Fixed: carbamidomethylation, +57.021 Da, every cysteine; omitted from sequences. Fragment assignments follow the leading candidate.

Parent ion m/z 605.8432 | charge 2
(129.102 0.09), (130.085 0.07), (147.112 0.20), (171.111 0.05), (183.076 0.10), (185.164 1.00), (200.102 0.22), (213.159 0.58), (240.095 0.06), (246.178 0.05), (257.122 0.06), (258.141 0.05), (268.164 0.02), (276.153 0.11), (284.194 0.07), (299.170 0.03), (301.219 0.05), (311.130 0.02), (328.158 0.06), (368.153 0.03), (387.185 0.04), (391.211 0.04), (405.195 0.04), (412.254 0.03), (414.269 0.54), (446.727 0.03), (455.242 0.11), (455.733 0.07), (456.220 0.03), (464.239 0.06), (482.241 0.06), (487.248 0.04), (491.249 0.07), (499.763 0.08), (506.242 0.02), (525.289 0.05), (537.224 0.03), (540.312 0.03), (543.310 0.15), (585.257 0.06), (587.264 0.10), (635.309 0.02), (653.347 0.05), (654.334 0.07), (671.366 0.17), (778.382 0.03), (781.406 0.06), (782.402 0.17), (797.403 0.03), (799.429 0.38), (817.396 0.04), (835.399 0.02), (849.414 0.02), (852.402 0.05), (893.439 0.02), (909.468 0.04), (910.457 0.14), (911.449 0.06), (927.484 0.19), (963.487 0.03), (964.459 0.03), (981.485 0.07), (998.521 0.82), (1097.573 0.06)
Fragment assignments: 129.102 -> y1-H2O, 130.085 -> y1-NH3, 147.112 -> y1, 171.111 -> int. VA, 185.164 -> a2, 200.102 -> int. AQ, 213.159 -> b2, 246.178 -> y2, 257.122 -> int. QQ, 268.164 -> int. PAV, 284.194 -> b3, 299.170 -> int. VAQ, 328.158 -> int. AQQ, 391.211 -> y7-H2O^2, 412.254 -> b4, 414.269 -> y4, 455.242 -> y8-H2O^2, 455.733 -> y8-NH3^2, 456.220 -> int. AQQQ, 464.239 -> y8^2, 491.249 -> y9-NH3^2, 499.763 -> y9^2, 540.312 -> b5, 543.310 -> y5, 653.347 -> y6-H2O, 654.334 -> y6-NH3, 671.366 -> y6, 781.406 -> y7-H2O, 782.402 -> y7-NH3, 797.403 -> b7, 799.429 -> y7, 909.468 -> y8-H2O, 910.457 -> y8-NH3, 927.484 -> y8, 981.485 -> y9-NH3, 998.521 -> y9, 1097.573 -> y10
Candidate peptides:
1. LVAQQQEPAVK 0.99
Monoisotopic mass: 1209.6717 Da | Precursor error: +0.1 ppm | Share of listed intensity explained: 83% | Bonds covered: 9 of 10 | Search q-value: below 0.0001 | Protein: AP-3 complex subunit delta (apd-3, O16637) | Residues: 893-903 | Taxon: Caenorhabditis elegans | Stretches of unproven order: P8-A9

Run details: Sample: Caenorhabditis elegans. The protein sample was treated with trypsin for digestion. Recorded with HCD fragmentation (instrument: Orbitrap Exploris 480).